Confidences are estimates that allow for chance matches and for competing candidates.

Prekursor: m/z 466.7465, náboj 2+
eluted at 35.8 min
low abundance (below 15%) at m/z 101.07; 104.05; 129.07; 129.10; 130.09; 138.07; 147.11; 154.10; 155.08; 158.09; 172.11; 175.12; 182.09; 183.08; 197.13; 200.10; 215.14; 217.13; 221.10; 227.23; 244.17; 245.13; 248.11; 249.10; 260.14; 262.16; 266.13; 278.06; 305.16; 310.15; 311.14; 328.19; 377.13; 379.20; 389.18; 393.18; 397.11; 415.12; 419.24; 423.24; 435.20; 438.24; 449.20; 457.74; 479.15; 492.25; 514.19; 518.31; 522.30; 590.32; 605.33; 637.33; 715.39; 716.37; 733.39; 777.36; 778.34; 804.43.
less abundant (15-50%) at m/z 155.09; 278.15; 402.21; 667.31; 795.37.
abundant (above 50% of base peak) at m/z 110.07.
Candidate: QAQLVDMK
Reliability: very high, 99%
Mass error: -1.3 ppm
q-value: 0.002
Protein match: Myosin-9 isoform X1 (myh9b, A0AC58J082)
Location: 1366-1373
Species: Danio rerio
Precursor neutral mass: 931.478 Da
Peptide ends: one end was not made by the enzyme
Interpreted peaks:
101.07: a1
104.05: Imm-M
129.10: y1-H2O
130.09: y1-NH3
147.11: y1
172.11: a2
182.09: b2-H2O
183.08: b2-NH3
200.10: b2
260.14: y2-H2O
278.15: y2
310.15: b3-H2O
311.14: b3-NH3
328.19: internal-LVD
393.18: y3
423.24: b4-H2O
457.74: prec-H2O^2+
492.25: y4
522.30: b5-H2O
605.33: y5
637.33: b6-H2O
715.39: y6-H2O
716.37: y6-NH3
733.39: y6
804.43: y7

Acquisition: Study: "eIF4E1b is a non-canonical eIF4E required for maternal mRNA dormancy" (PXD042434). The sample under study is from Danio rerio. Protease for the digest: trypsin. Fragmentation = HCD.